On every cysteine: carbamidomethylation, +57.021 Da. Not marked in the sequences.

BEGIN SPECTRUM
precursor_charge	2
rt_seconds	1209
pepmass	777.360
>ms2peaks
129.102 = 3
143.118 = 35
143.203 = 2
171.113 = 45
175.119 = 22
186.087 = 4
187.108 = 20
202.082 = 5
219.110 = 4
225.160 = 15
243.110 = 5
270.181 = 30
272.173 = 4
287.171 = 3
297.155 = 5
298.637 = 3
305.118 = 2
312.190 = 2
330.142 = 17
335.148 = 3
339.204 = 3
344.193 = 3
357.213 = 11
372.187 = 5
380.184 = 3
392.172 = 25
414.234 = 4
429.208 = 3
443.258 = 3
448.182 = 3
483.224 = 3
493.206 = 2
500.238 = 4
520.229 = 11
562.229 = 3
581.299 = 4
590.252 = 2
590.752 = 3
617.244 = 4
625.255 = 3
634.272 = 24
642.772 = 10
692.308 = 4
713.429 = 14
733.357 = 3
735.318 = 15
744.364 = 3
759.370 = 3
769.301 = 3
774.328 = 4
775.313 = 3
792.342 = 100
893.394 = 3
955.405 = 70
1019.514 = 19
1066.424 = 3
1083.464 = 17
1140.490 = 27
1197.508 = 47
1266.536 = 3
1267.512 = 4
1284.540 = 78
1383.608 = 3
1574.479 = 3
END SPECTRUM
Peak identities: 143.118 -> a2+, 171.113 -> b2+, 175.119 -> y1+, 186.087 -> int GQ, 187.108 -> int VS, 202.082 -> int SGG, 243.110 -> int NQ, 270.181 -> b3+, 330.142 -> int SGGQ, 335.148 -> y2+, 339.204 -> b4-H2O+, 357.213 -> b4+, 392.172 -> y3+, 414.234 -> b5+, 520.229 -> y4+, 562.229 -> y10-NH3++, 581.299 -> b7-H2O+, 590.252 -> y11-H2O++, 590.752 -> y11-H2O++ M+1, 617.244 -> y5-NH3+, 634.272 -> y5+, 642.772 -> y12++, 692.308 -> y13++, 735.318 -> y6+, 744.364 -> b8-H2O+, 774.328 -> y7-H2O+, 775.313 -> y7-NH3+, 792.342 -> y7+, 955.405 -> y8+, 1083.464 -> y9+, 1140.490 -> y10+, 1197.508 -> y11+, 1266.536 -> y12-H2O+, 1267.512 -> y12-NH3+, 1284.540 -> y12+, 1383.608 -> y13+
Candidate: GLVSGGQYGTNQGCR (99%)
Formula: C62H100N22O23S
Share of listed intensity explained: 84%
Species: Psylliodes chrysocephalus
Measured neutral mass: 1552.705 Da
Order taken from the database: G1-L2

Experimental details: Taxonomy: Psylliodes chrysocephalus. Experimental condition: material: whole body, adult females (pool of 4). Proteins were proteolysed with trypsin. Instrument used: Q Exactive. Fragmentation used: HCD.